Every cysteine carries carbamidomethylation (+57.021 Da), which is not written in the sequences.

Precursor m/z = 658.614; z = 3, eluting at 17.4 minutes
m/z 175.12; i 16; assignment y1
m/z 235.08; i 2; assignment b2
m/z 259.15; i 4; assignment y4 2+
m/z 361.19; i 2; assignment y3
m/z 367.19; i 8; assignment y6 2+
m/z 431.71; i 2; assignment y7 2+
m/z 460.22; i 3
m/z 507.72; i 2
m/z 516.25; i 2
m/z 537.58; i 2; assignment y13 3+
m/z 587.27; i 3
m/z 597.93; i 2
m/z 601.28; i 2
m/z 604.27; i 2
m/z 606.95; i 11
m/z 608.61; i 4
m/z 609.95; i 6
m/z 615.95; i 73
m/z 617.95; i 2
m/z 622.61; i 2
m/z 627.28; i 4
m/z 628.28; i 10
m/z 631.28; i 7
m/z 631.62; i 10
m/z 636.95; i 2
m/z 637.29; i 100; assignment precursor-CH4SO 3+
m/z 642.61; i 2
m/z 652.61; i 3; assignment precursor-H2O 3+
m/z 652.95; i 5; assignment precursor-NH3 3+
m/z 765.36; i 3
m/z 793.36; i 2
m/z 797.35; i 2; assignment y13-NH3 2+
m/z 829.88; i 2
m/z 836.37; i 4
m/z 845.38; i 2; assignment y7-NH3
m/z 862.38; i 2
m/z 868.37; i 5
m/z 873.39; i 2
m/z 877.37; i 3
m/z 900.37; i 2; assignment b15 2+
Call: M(ox)SETERQSM(ox)ESERADR
Estimated confidence: 90%
Next best: none close
Formula: C73H124N26O34S2 | Calculated monoisotopic mass: 1972.8215 Da | Matched intensity: 46% | Stretches of unproven order: M1-S2, T4-M9, S11-E12, A14-D15

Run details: For digestion, trypsin was used. The instrument was Orbitrap Exploris 480, and the fragmentation method was HCD.